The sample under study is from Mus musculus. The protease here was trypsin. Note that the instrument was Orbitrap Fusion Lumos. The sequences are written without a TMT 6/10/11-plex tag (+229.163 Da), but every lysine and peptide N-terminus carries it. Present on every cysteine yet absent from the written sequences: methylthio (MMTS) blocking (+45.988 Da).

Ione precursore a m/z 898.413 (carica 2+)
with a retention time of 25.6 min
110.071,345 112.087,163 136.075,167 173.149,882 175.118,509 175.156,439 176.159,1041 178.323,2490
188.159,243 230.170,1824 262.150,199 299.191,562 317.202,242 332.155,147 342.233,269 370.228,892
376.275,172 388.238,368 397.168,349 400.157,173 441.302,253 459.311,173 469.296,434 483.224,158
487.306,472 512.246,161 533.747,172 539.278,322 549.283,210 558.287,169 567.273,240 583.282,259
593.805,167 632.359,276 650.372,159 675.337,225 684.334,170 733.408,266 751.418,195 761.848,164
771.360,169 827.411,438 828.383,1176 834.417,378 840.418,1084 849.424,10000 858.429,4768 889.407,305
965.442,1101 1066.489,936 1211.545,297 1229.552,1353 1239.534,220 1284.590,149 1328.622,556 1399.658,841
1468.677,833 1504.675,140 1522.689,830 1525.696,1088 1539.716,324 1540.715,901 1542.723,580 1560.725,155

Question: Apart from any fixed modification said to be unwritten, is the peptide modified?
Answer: Yes, the following: phosphorylation on S1.

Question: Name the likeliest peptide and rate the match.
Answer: S(ph)AVYTHGSTAYSSR (99%)

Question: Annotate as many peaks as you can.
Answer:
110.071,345 [imm(H)] 112.087,163 [imm(R-NH3)] 136.075,167 [imm(Y)] 173.149,882 [unknown] 175.118,509 [y1] 175.156,439 [unknown] 176.159,1041 [unknown] 178.323,2490 [unknown]
188.159,243 [unknown] 230.170,1824 [intact tag] 262.150,199 [y2] 299.191,562 [unknown] 317.202,242 [unknown] 332.155,147 [y3-NH3] 342.233,269 [unknown] 370.228,892 [b2-H3PO4]
376.275,172 [unknown] 388.238,368 [unknown] 397.168,349 [b1] 400.157,173 [unknown] 441.302,253 [unknown] 459.311,173 [unknown] 469.296,434 [b3-H3PO4] 483.224,158 [y9^2+]
487.306,472 [unknown] 512.246,161 [y4] 533.747,172 [y10^2+] 539.278,322 [a3] 549.283,210 [unknown] 558.287,169 [b9-H3PO4^2+] 567.273,240 [b3] 583.282,259 [y5]
593.805,167 [b10-H3PO4^2+] 632.359,276 [b4-H3PO4] 650.372,159 [unknown] 675.337,225 [b11-H3PO4^2+] 684.334,170 [y6] 733.408,266 [b5-H3PO4] 751.418,195 [unknown] 761.848,164 [unknown]
771.360,169 [y7] 827.411,438 [unknown] 828.383,1176 [y8] 834.417,378 [unknown] 840.418,1084 [unknown] 849.424,10000 [parent-H3PO4^2+] 858.429,4768 [unknown] 889.407,305 [parent-H2O^2+]
965.442,1101 [y9] 1066.489,936 [y10] 1211.545,297 [y11-H2O] 1229.552,1353 [y11] 1239.534,220 [unknown] 1284.590,149 [b10] 1328.622,556 [y12] 1399.658,841 [y13]
1468.677,833 [unknown] 1504.675,140 [unknown] 1522.689,830 [unknown] 1525.696,1088 [unknown] 1539.716,324 [unknown] 1540.715,901 [unknown] 1542.723,580 [unknown] 1560.725,155 [unknown]